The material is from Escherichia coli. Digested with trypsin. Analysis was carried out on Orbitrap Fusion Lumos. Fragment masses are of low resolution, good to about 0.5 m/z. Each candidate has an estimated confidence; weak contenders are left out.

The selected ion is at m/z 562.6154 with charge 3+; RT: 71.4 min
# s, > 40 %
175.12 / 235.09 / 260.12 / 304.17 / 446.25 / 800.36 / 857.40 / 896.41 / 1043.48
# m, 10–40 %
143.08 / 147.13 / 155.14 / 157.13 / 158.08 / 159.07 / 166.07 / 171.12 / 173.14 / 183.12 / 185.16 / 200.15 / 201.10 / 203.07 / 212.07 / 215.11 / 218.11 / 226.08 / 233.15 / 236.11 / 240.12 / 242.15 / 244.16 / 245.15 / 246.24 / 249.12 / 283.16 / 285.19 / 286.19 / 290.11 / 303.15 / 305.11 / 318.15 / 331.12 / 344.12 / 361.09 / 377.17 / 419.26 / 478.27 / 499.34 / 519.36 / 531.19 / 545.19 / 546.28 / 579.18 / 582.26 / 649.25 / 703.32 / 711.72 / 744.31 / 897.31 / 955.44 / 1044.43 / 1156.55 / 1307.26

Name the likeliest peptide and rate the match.
AKGAMALFGEKYDER
Est. probability: 0.99

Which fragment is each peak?
157.13: y1-H2O, 175.12: y1, 183.12: b2-NH3, 200.15: b2, 240.12: b3-NH3, 304.17: y2, 419.26: y3, 579.18: y9++, 582.26: y4, 744.31: y13++, 896.41: y7, 897.31: y7 isotope, 1043.48: y8, 1044.43: y8 isotope, 1156.55: y9

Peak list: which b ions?
b2.

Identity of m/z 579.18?
The ion y9++ gives the peak at m/z 579.18; it corresponds to the last 9 residues (LFGEKYDER), charge 2+.